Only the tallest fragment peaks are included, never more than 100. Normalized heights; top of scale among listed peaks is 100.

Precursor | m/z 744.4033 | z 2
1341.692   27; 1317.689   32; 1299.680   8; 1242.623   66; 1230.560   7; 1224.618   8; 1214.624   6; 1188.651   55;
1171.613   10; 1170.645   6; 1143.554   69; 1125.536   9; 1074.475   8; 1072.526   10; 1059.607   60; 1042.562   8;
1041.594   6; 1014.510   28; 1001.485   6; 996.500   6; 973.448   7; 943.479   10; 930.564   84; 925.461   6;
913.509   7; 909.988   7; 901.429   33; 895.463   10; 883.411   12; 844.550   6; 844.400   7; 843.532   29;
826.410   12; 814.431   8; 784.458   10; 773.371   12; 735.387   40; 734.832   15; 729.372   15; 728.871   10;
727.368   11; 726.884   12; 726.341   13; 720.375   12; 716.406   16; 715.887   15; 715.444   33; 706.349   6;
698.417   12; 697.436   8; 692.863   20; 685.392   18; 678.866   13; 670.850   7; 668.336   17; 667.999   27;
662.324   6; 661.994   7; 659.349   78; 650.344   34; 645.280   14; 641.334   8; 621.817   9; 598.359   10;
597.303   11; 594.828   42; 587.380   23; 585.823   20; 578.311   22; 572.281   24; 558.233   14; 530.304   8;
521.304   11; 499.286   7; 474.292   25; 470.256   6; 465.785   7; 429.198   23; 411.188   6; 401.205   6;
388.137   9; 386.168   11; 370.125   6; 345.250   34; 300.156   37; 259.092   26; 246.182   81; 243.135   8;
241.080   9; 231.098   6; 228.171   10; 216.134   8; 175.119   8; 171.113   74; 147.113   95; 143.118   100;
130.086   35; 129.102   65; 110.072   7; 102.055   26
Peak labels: immonium E = 102.055; y(1)-18 = 129.102; y(1)-17 = 130.086; a(2) = 143.118; y(1) = 147.113; b(2) = 171.113; int(SK) = 216.134; y(2)-18 = 228.171; int(EE-28) = 231.098; int(EE-18) = 241.080; int(LE) = 243.135; y(2) = 246.182; int(EE) = 259.092; b(3) = 300.156; y(3) = 345.250; int(EEE-18) = 370.125; int(EEE) = 388.137; a(4) = 401.205; b(4)-18 = 411.188; b(4) = 429.198; y(8)(2+) = 465.785; y(4) = 474.292; int(KQLE) = 499.286; y(9)-18(2+) = 521.304; y(9)(2+) = 530.304; b(10)(2+) = 572.281; y(10)-18(2+) = 585.823; y(5) = 587.380; y(10)(2+) = 594.828; b(11)(2+) = 621.817; y(11)-18(2+) = 650.344; y(11)(2+) = 659.349; y(12)(2+) = 715.887; b(7) = 773.371; y(7) = 843.532; b(8)-18 = 883.411; b(8) = 901.429; y(8) = 930.564; b(9)-18 = 996.500; b(9) = 1014.510; y(9)-18 = 1041.594; y(9) = 1059.607; b(10)-18 = 1125.536; b(10) = 1143.554; y(10)-18 = 1170.645; y(10)-17 = 1171.613; y(10) = 1188.651; a(11) = 1214.624; b(11)-18 = 1224.618; b(11) = 1242.623; y(11)-18 = 1299.680; y(11) = 1317.689; b(12) = 1341.692
Candidates, best first:
- GLEEESKQLEVVK (confident)
Modifications: none
Molecular formula: C64H110N16O24
Precursor error: +2.8 ppm
Explained intensity: 73%
Protein match: Uncharacterized protein (Amuc_1229, B2URG9)
Position in protein: 127-139
Protein's organism: Akkermansia muciniphila

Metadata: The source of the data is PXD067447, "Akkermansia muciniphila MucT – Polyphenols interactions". Sample source (organism): Akkermansia muciniphila ATCC BAA-835. Recorded for this sample: strain: MucT (ATCC BAA-835); material: cells; medium: basal medium; treatment: vehicle control; time: 21 h. The proteins were cleaved with trypsin. Instrument: Orbitrap Exploris 480; fragmentation: HCD.